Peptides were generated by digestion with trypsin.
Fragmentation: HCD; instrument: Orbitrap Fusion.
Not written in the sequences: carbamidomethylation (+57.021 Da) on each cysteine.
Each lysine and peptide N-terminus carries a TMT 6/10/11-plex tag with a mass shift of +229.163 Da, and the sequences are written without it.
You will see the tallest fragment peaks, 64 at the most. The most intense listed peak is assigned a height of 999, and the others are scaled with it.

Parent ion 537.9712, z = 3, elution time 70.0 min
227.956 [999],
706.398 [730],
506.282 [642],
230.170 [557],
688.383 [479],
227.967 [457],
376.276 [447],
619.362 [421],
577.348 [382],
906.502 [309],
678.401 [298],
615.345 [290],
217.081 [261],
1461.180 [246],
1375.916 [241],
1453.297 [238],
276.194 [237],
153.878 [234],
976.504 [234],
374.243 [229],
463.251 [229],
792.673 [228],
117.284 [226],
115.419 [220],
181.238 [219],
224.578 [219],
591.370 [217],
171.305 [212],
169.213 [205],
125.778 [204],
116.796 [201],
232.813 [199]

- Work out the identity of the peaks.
  230.170 whole tag, 376.276 y1, 506.282 b2, 577.348 y3, 591.370 a3, 619.362 b3, 678.401 a4, 688.383 b4-H2O, 706.398 b4, 906.502 b6, 976.504 y7-NH3

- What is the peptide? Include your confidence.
  1. FEISLSESNK [secure]

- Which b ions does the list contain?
  b2, b3, b4 and b6.

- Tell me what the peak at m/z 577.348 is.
  Identity of m/z 577.348: y3 - the last 3 residues (SNK), charge 1+.

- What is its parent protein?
  Apolipophorins (apolpp, Q9V496), residues 2313 to 2322.

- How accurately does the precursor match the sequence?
  The m/z calculates to 537.9713, so the error is -0.2 ppm.